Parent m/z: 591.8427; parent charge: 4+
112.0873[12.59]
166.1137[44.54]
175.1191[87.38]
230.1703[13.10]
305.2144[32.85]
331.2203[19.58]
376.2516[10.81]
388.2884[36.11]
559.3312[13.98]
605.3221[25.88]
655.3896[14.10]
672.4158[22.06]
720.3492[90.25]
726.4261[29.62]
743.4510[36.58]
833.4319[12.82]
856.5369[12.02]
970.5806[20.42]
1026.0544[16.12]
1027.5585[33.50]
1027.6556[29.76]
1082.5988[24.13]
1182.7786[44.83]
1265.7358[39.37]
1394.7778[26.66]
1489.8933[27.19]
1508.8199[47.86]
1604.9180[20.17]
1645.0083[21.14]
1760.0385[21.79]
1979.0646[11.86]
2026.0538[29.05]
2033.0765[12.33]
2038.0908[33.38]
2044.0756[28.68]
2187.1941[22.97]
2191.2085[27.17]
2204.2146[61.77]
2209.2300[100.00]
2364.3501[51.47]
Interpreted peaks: 112.0873 (imm(R-NH3)); 166.1137 (y2 2+); 175.1191 (y1); 305.2144 (whole tag); 331.2203 (y2); 376.2516 (b1); 559.3312 (y4); 605.3221 (b3); 655.3896 (y5-NH3); 672.4158 (y5); 720.3492 (b4); 726.4261 (y6-NH3); 743.4510 (y6); 833.4319 (b5); 856.5369 (y7); 970.5806 (y8); 1082.5988 (y9-NH3); 1265.7358 (b6); 1394.7778 (b7); 1508.8199 (b8); 1645.0083 (y11); 1760.0385 (y12); 2364.3501 (prec)
Rank 1: (tmtpro)-ANDDLK(tmtpro)ENIAIVERR, probability 0.99
Molecular formula: C89[13C]14H176N26[15N]4O32 | Theoretical neutral mass: 2363.3418 Da | Error: -0.0 ppm | Explained intensity: 57% | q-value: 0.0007 | Stretches of unproven order: N2-D3, V12-E13

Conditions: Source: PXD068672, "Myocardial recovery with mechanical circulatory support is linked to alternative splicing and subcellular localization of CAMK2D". Organism: Homo sapiens. Recorded for this sample: material: left ventricular myocardium. Cleaved with trypsin. Spectra from Q Exactive HF-X. Charge deconvolution was applied to those fragments whose charge was readable.